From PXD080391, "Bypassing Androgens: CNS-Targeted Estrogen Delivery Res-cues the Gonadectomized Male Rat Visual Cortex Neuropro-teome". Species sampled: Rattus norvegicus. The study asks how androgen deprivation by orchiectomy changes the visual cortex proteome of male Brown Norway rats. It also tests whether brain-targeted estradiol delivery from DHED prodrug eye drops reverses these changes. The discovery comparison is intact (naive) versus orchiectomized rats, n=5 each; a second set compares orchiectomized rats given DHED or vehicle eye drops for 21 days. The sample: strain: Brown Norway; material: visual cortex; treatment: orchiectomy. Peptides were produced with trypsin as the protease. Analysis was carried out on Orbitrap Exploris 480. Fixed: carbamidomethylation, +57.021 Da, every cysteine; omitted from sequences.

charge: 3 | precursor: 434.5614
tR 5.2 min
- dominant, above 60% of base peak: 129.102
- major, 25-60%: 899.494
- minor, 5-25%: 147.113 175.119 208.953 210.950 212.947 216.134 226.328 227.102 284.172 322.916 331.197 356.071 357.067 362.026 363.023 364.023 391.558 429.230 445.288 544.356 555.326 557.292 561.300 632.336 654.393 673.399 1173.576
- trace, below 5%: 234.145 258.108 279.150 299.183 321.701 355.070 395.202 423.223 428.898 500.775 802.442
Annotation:
y1-H2O 129.102
y3 331.197
y5 557.292
y1 147.113
b2 216.134
y11 1173.576
y5^2 279.150
y2 234.145
Interpretation: KSSQEGKPEPSK
Confidence: fairly high
Modifications: none
Elemental formula: C54H92N16O21
Precursor mass error: +0.1 ppm
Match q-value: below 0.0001
Observed mass: 1300.662 Da
Order not shown by the fragments: S3-K7, P8-E9